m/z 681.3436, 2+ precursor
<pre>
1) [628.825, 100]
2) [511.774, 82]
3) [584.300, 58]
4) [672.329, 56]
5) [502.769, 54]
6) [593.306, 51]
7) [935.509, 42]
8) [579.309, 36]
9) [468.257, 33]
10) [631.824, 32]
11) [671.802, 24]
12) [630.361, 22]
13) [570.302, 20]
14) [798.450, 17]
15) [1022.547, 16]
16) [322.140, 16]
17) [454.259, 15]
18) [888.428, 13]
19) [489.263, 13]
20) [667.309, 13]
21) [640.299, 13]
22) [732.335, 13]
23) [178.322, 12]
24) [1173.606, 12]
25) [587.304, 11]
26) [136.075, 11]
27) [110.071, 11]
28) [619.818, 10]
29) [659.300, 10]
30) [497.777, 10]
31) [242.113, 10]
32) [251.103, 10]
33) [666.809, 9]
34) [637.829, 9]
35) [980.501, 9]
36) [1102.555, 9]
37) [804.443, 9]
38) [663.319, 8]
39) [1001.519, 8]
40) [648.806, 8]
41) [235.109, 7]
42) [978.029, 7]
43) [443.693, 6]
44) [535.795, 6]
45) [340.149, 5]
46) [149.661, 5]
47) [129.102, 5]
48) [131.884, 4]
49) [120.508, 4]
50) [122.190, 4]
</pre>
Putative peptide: STATLRPAHSYAS
Chance of being right: 99%
Molecular formula: C58H92N18O20; Calculated monoisotopic mass: 1360.6735 Da; Explained intensity: 64%; Bonds covered: 10 of 12; Specificity: one end was not made by the enzyme
Identified fragments:
- 110.071: imm. H
- 136.075: imm. Y
- 235.109: internal YA
- 242.113: b3-H2O
- 251.103: internal SY
- 322.140: y3-H2O
- 340.149: y3
- 468.257: b9++
- 502.769: b10-H2O++
- 511.774: b10++
- 584.300: b11-H2O++
- 587.304: y11++
- 593.306: b11++
- 619.818: b12-H2O++
- 628.825: b12++
- 630.361: b6
- 637.829: y12++
- 732.335: y7
- 798.450: b8
- 888.428: y8
- 935.509: b9
- 1001.519: y9
- 1022.547: b10
- 1173.606: y11

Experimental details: The study's record names Yarrowia lipolytica and Rhodotorula toruloides. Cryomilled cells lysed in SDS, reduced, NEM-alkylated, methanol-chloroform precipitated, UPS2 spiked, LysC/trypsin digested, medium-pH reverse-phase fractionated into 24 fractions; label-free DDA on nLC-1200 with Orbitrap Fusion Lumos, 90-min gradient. Sample details: strain: IFO0880; material: cells; method: label-free data-dependent acquisition, Orbitrap Fusion Lumos. For digestion, trypsin was used. Acquired with HCD fragmentation.